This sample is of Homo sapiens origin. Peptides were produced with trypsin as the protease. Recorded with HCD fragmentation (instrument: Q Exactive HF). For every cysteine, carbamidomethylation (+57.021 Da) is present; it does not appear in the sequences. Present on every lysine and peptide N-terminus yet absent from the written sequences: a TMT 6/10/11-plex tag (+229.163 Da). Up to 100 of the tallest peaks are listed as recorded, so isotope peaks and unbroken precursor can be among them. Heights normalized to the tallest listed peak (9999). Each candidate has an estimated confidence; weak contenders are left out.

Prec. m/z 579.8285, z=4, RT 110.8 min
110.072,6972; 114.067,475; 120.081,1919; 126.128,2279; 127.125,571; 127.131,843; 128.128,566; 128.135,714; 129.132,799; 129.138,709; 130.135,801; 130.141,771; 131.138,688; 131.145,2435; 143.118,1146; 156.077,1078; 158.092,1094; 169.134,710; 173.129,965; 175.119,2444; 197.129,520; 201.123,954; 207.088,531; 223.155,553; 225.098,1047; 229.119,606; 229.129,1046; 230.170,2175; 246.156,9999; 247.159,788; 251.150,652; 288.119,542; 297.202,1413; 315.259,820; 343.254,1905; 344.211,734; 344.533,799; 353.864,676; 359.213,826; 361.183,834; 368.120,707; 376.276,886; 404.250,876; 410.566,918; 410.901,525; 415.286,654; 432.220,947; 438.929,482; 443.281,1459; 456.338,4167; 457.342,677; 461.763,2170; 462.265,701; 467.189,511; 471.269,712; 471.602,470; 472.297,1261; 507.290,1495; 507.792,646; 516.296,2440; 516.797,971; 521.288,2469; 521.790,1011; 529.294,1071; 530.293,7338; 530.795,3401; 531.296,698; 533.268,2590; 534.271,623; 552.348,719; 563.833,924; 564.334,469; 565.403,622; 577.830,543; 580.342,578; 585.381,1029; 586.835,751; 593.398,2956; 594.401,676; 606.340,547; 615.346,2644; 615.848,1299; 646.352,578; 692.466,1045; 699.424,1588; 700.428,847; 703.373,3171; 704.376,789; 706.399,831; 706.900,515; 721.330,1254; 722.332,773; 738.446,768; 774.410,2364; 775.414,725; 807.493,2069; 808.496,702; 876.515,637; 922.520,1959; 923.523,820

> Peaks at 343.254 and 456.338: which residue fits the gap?
Between the peaks lies a gap of 113.084, matching leucine or isoleucine (L/I), for which the residue mass is 113.084.

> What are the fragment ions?
110.072: imm(H)
126.128: tag reporter
127.125: tag reporter
127.131: tag reporter
128.128: tag reporter
128.135: tag reporter
129.132: tag reporter
129.138: tag reporter
130.135: tag reporter
130.141: tag reporter
131.138: tag reporter
131.145: tag reporter
158.092: y(1)-17
173.129: internal IS-28
175.119: y(1)
201.123: internal IS
223.155: internal LH-28
229.129: y(2)-17
230.170: intact tag
246.156: y(2)
247.159: y(2) isotope
251.150: internal LH
288.119: internal TAD
297.202: b(3)^2
315.259: a(1)
343.254: b(1)
353.864: b(7)^3
361.183: y(3)
368.120: internal DN(+0.98)H
404.250: b(5)^2
410.566: b(9)^3
410.901: b(9)^3 isotope
432.220: y(4)
456.338: b(2)
457.342: b(2) isotope
461.763: b(6)^2
462.265: b(6)^2 isotope
467.189: internal HVDN(+0.98)
521.288: b(7)-18^2
521.790: b(7)-18^2 isotope
530.293: b(7)^2
530.795: b(7)^2 isotope
531.296: b(7)^2 2nd isotope
533.268: y(5)
534.271: y(5) isotope
565.403: a(3)
577.830: b(8)-18^2
586.835: b(8)^2
593.398: b(3)
594.401: b(3) isotope
606.340: b(9)-18^2
615.346: b(9)^2
615.848: b(9)^2 isotope
646.352: y(6)
692.466: b(4)
703.373: y(7)
704.376: y(7) isotope
706.399: b(11)-18^2
706.900: b(11)-18^2 isotope
774.410: y(8)
775.414: y(8) isotope
807.493: b(5)
808.496: b(5) isotope
922.520: b(6)
923.523: b(6) isotope

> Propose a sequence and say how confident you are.
ILHVDN(+0.98)HIGISIAGLTADAR 0.99

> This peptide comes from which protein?
Proteasome subunit alpha type-1 (PSMA1, P25786), residues 63 to 82.

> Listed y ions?
y1, y2, y3, y4, y5, y6, y7 and y8.